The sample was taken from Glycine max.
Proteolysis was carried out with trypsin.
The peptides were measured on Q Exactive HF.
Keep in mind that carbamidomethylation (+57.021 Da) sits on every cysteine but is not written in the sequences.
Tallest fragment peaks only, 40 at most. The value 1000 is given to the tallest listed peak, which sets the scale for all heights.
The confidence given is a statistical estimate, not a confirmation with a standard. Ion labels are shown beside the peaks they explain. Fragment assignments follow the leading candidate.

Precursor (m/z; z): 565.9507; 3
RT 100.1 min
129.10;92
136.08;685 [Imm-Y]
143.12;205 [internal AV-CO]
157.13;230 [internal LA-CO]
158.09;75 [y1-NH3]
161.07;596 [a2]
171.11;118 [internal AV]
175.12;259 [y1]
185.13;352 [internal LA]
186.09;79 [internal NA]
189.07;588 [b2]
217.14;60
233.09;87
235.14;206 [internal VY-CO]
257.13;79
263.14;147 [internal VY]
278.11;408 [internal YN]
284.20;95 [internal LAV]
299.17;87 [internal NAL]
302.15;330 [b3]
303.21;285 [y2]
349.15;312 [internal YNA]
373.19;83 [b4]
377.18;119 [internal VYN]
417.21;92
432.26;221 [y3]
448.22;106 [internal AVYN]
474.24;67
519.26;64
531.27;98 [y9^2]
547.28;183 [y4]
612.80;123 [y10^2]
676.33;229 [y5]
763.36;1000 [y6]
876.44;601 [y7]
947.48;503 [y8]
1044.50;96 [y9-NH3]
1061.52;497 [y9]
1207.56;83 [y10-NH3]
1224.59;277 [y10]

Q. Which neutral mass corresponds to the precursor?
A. Subtract 1.00728 from the m/z and multiply the result by 3: 1694.830 Da.

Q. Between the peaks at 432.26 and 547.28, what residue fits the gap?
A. The step is 115.02; aspartate (D) has residue mass 115.03 and matches it.

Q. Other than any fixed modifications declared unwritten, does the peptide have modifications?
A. No modification to report.

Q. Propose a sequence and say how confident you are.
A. GMLAVYNALSEDEKR [high]

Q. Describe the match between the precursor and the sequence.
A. Compared with the calculated m/z (565.9505), the error amounts to +0.3 ppm.

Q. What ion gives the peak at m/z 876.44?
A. m/z 876.44: y7, the last 7 residues (LSEDEKR), charge 1+.